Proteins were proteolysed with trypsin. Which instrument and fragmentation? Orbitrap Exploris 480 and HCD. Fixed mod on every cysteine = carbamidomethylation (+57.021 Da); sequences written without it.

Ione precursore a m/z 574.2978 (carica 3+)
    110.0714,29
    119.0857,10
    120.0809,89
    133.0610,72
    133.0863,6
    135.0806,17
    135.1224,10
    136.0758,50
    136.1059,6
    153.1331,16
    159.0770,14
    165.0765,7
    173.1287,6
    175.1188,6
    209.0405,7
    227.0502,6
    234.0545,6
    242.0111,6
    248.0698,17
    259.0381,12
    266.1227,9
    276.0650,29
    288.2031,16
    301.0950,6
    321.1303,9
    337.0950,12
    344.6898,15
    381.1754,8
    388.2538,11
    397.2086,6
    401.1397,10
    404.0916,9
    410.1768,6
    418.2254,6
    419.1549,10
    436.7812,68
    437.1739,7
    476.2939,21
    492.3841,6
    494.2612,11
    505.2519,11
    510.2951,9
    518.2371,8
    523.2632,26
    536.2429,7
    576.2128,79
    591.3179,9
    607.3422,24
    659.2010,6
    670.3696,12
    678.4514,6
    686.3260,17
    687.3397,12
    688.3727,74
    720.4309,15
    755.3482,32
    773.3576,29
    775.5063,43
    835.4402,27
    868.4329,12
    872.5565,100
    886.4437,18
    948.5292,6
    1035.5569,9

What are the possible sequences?
* HQGSLYSLFPDHSVK(+6.02), almost certain

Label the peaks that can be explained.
{"imm(H)": 110.0714, "imm(F)": 120.0809, "y1-H2O": 135.1224, "imm(Y)": 136.0758, "y1-NH3": 136.1059, "y1": 153.1331, "b2": 266.1227, "y6²⁺": 344.6898, "b4": 410.1768, "y7²⁺": 418.2254, "y4": 476.2939, "b5-H2O": 505.2519, "b5": 523.2632, "int PDHSV": 536.2429, "y5": 591.3179, "b6": 686.3260, "y6": 688.3727, "b7-H2O": 755.3482, "b7": 773.3576, "y7": 835.4402, "b8-H2O": 868.4329, "b8": 886.4437, "y8": 948.5292, "y9": 1035.5569}

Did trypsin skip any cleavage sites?
No.

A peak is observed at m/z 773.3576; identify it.
m/z 773.3576 corresponds to b7, i.e. the first 7 residues (HQGSLYS), charge 1+.

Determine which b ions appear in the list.
b2, b4, b5, b6, b7 and b8.